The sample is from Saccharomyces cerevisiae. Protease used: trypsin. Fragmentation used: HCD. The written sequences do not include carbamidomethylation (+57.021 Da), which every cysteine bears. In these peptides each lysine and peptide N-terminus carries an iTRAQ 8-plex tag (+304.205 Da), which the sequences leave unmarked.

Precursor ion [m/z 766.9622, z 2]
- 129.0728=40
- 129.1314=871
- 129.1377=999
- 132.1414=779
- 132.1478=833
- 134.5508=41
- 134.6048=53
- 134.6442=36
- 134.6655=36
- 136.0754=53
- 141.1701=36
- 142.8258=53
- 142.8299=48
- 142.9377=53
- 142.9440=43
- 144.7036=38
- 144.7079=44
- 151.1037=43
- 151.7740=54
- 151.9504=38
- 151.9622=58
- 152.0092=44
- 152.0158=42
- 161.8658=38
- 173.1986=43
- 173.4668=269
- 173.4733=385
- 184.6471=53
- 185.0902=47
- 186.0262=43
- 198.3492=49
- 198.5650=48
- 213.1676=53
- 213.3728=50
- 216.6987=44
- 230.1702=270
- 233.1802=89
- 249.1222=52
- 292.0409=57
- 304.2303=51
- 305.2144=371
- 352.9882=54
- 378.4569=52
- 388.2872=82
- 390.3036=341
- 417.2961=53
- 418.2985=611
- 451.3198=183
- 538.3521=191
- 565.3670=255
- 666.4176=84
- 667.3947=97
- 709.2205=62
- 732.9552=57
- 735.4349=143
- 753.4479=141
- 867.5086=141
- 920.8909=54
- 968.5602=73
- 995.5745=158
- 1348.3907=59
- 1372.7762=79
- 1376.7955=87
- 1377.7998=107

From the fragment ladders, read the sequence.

Precursor m/z 766.9622, charge 2+, neutral mass 1531.910 Da.

Reading from the C-terminal end, the y series starts at water plus a proton (19.018):
y1 451.3198: +432.3020 = K(+304.21)
y2 538.3521: +87.0323 = S
y3 667.3947: +129.0426 = E
y5 867.5086: +200.1139 = perhaps L/I + S, or T + V (order unknown)
y6 968.5602: +101.0516 = T
Step from the last y ion to MH+: 564.36 = perhaps F + L/I, after taking off the terminal +304.21 (order unknown)

Starting from a proton (1.007), the b series reads from the N-terminus:
b1 418.2985: +417.2912 = L/I with the terminal +304.21
b2 565.3670: +147.0685 = F
b3 666.4176: +101.0506 = T
b4 753.4479: +87.0303 = S
b6 995.5745: +242.1266 = perhaps E + L/I (order unknown)
From the final b ion to the whole peptide (MH+ minus water): 519.33 = perhaps K(+304.21) + S (order unknown)

The complement of y 667.3947 lies 113.08 from b 753.4479: L/I

Calculated mass 1531.907 Da; matched peptide LFTSLESK. The masses do not tell L from I, so that choice is not read from the ladders.

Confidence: high
Fragment annotation:
  418.2985 b1
  305.2144 tag ion
  390.3036 a1
  565.3670 b2
  538.3521 y2
  451.3198 y1
  995.5745 b6
  735.4349 b4-H2O
  753.4479 b4
  867.5086 y5
  667.3947 y3
  666.4176 b3
  968.5602 y6